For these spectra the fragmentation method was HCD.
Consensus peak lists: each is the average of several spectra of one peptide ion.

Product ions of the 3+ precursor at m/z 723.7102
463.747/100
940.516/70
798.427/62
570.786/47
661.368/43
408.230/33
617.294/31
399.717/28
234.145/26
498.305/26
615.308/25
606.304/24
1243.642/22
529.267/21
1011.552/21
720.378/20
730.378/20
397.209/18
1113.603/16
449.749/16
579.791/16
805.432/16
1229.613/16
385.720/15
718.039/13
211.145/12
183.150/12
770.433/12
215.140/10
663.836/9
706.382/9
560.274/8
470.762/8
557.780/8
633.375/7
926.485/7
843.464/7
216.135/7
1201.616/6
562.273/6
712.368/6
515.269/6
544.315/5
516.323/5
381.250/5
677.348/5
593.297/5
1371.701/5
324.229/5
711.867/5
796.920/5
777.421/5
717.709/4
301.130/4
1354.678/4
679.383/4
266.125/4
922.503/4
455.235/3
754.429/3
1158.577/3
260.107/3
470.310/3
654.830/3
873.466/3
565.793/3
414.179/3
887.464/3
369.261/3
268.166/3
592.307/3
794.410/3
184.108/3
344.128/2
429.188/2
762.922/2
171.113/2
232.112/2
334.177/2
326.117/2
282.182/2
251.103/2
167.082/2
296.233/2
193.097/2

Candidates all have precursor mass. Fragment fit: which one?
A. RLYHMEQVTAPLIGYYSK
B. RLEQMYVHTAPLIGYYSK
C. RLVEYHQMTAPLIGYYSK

C, i.e. RLVEYHQMTAPLIGYYSK.

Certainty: 0.99
Peak identities: b7²⁺ = 463.747 | y8 = 940.516 | b6 = 798.427 | b9-H2O²⁺ = 570.786 | b5 = 661.368 | y5 = 617.294 | b6²⁺ = 399.717 | y2 = 234.145 | b4 = 498.305 | b10²⁺ = 615.308 | b10-H2O²⁺ = 606.304 | y11 = 1243.642 | b8²⁺ = 529.267 | y9 = 1011.552 | b12²⁺ = 720.378 | y6 = 730.378 | y3 = 397.209 | b9²⁺ = 579.791 | b14²⁺ = 805.432 | b10 = 1229.613 | p-NH3³⁺ = 718.039 | int PL = 211.145 | int PL-CO = 183.150 | a6 = 770.433 | b11²⁺ = 663.836 | y4 = 560.274 | y8²⁺ = 470.762 | a5 = 633.375 | b7 = 926.485 | y7 = 843.464 | y2-H2O = 216.135 | a10 = 1201.616 | y6-H2O = 712.368 | int PLIGY = 544.315 | int PLIG = 381.250 | y12-H2O²⁺ = 677.348 | y12 = 1371.701 | int PLI = 324.229 | b12-NH3²⁺ = 711.867 | b14-NH3²⁺ = 796.920 | p-H2O³⁺ = 717.709 | int YH = 301.130 | y12-NH3 = 1354.678 | int HQ = 266.125 | y8-H2O = 922.503 | b7-NH3²⁺ = 455.235 | b9 = 1158.577 | int QM = 260.107 | a4 = 470.310 | b11-H2O²⁺ = 654.830 | b3 = 369.261 | int YHQ = 429.188 | int IG = 171.113 | int QM-CO = 232.112 | int IGY = 334.177 | int APL = 282.182 | int YS = 251.103